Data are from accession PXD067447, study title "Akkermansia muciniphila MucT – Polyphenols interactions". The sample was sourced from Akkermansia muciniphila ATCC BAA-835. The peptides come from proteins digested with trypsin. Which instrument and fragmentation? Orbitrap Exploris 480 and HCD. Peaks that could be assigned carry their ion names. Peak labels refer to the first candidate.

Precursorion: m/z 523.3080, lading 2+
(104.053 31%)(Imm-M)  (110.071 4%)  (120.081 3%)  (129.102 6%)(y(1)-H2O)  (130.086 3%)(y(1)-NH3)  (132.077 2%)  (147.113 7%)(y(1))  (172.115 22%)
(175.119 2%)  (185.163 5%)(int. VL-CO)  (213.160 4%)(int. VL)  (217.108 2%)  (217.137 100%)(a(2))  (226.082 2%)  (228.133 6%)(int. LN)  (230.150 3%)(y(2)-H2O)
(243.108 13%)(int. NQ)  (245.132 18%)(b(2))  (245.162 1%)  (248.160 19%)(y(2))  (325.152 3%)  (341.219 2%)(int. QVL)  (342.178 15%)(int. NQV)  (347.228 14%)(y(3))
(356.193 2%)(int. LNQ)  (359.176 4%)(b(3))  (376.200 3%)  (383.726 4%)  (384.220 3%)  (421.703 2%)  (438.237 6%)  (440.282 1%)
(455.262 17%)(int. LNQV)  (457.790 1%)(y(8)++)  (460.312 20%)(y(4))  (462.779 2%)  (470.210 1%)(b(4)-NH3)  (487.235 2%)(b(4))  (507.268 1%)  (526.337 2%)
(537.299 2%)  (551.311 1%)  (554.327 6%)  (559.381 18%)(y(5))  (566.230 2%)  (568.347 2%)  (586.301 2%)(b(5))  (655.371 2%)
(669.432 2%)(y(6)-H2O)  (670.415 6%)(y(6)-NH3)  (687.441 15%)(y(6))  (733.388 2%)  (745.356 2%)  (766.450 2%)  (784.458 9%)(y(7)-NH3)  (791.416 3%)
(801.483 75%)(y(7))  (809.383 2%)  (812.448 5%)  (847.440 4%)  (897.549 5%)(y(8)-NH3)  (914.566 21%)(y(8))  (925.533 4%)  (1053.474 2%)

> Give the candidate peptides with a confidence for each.
MLNQVLVTK (99%)

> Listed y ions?
y1, y2, y3, y4, y5, y6, y7 and y8.

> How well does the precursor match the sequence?
The error is +1.2 ppm, given a calculated m/z of 523.3074.